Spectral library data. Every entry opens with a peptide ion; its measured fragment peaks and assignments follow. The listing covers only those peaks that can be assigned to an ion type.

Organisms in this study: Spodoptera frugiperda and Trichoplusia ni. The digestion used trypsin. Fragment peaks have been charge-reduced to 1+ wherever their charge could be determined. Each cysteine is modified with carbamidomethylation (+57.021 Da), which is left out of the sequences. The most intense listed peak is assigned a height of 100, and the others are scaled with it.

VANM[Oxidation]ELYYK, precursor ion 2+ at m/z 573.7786
mass=129.102, height=34 y1-H2O
mass=130.086, height=32 y1-NH3
mass=136.076, height=40 immonium Y
mass=143.118, height=100 a2
mass=147.113, height=55 y1
mass=158.092, height=7 int. AN-CO
mass=171.113, height=51 b2
mass=186.087, height=10 int. AN
mass=243.134, height=6 int. EL
mass=262.086, height=21 int. NM[Oxidation]
mass=277.086, height=11 int. M[Oxidation]E
mass=285.156, height=11 b3
mass=292.165, height=7 y2-H2O
mass=299.139, height=12 int. YY-CO
mass=310.176, height=65 y2
mass=327.131, height=12 int. YY
mass=333.122, height=5 int. ANM[Oxidation]
mass=390.169, height=15 int. M[Oxidation]EL
mass=391.128, height=23 int. NM[Oxidation]E
mass=423.189, height=5 y6-NH3++
mass=462.163, height=6 int. ANM[Oxidation]E
mass=473.240, height=55 y3
mass=504.211, height=17 int. NM[Oxidation]EL
mass=586.325, height=38 y4
mass=657.287, height=6 b6-NH3
mass=697.356, height=9 y5-H2O
mass=715.367, height=28 y5
mass=798.404, height=25 y6-CH4SO
mass=862.401, height=15 y6
mass=912.446, height=39 y7-CH4SO
mass=976.445, height=18 y7
mass=983.483, height=32 y8-CH4SO
mass=1047.482, height=16 y8
Estimated probability: 0.99

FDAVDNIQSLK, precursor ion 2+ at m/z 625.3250
mass=120.081, height=100 immonium F
mass=129.102, height=10 y1-H2O
mass=130.087, height=8 y1-NH3
mass=143.118, height=14 int. AV-CO
mass=147.113, height=15 y1
mass=159.077, height=2 int. DA-CO
mass=171.113, height=5 int. AV
mass=173.129, height=3 int. SL-CO
mass=187.071, height=4 int. DA
mass=198.087, height=2 int. QS-H2O
mass=200.139, height=2 int. NI-CO
mass=201.123, height=3 int. SL
mass=216.098, height=3 int. QS
mass=228.134, height=2 int. NI
mass=230.077, height=12 int. DN
mass=235.108, height=32 a2
mass=242.150, height=3 int. IQ
mass=260.197, height=6 y2
mass=263.103, height=90 b2
mass=286.140, height=4 int. DAV
mass=311.172, height=3 int. IQS-H2O
mass=329.145, height=4 int. VDN
mass=329.182, height=3 int. IQS
mass=334.140, height=33 b3
mass=343.161, height=8 int. DNI
mass=347.229, height=19 y3
mass=400.183, height=2 int. AVDN
mass=442.226, height=3 int. VDNI
mass=457.277, height=5 y4-H2O
mass=458.262, height=9 y4-NH3
mass=471.219, height=2 int. DNIQ
mass=475.288, height=14 y4
mass=588.373, height=6 y5
mass=702.414, height=11 y6
mass=800.418, height=3 y7-NH3
mass=817.441, height=35 y7
mass=916.510, height=13 y8
mass=987.547, height=15 y9
mass=1102.574, height=8 y10
Estimated probability: 0.99

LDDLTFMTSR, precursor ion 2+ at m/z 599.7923
mass=120.081, height=44 immonium F
mass=158.092, height=8 y1-NH3
mass=175.119, height=28 y1
mass=187.144, height=5 int. LT-CO
mass=197.129, height=6 int. LT-H2O
mass=201.123, height=50 a2
mass=215.139, height=7 int. LT
mass=221.128, height=7 int. TF-CO
mass=229.118, height=43 b2
mass=231.061, height=5 int. DD
mass=245.126, height=12 y2-NH3
mass=249.123, height=10 int. TF
mass=262.151, height=9 y2
mass=312.155, height=7 y5-H2O++
mass=326.135, height=5 b3-H2O
mass=330.166, height=7 int. DLT
mass=344.145, height=84 b3
mass=346.173, height=11 y3-NH3
mass=363.199, height=16 y3
mass=380.165, height=5 int. TFM
mass=445.192, height=7 int. DDLT
mass=477.214, height=7 y4-NH3
mass=494.240, height=33 y4
mass=624.283, height=4 y5-NH3
mass=641.308, height=67 y5
mass=724.339, height=8 y6-H2O
mass=742.355, height=100 y6
mass=837.427, height=4 y7-H2O
mass=855.439, height=36 y7
mass=970.466, height=49 y8
mass=1067.479, height=7 y9-H2O
mass=1085.493, height=35 y9
Estimated probability: 0.99

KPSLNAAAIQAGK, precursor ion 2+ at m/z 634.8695
mass=129.102, height=100 y1-H2O
mass=130.086, height=24 y1-NH3
mass=147.113, height=40 y1
mass=157.097, height=11 int. PS-CO
mass=167.082, height=10 int. PS-H2O
mass=185.092, height=20 int. PS
mass=186.124, height=21 y2-H2O
mass=200.103, height=8 int. QA
mass=204.134, height=70 y2
mass=208.144, height=8 b2-H2O
mass=209.128, height=19 b2-NH3
mass=226.155, height=45 b2
mass=242.150, height=10 int. IQ
mass=257.124, height=12 int. NAA
mass=275.171, height=75 y3
mass=280.166, height=15 int. PSL-H2O
mass=298.175, height=12 int. PSL
mass=313.188, height=14 b3
mass=328.162, height=16 int. NAAA
mass=384.224, height=6 int. AAIQ
mass=385.220, height=15 y4-H2O
mass=386.203, height=36 y4-NH3
mass=403.230, height=30 y4
mass=412.219, height=11 int. PSLN
mass=426.272, height=7 b4
mass=483.256, height=12 int. PSLNA
mass=516.314, height=21 y5
mass=554.290, height=9 int. PSLNAA
mass=587.351, height=23 y6
mass=611.352, height=12 b6
mass=625.864, height=10 precursor-H2O++
mass=658.388, height=24 y7
mass=665.364, height=6 b7-NH3
mass=682.388, height=18 b7
mass=729.425, height=22 y8
mass=736.401, height=14 b8-NH3
mass=753.425, height=69 b8
mass=838.517, height=5 a9
mass=843.468, height=31 y9
mass=849.483, height=8 b9-NH3
mass=866.507, height=42 b9
mass=956.552, height=18 y10
mass=994.567, height=14 b10
mass=1025.568, height=8 y11-H2O
mass=1043.584, height=33 y11
mass=1065.603, height=6 b11
mass=1122.619, height=8 b12
mass=1140.637, height=61 y12
mass=1268.732, height=61 precursor
Estimated probability: 0.99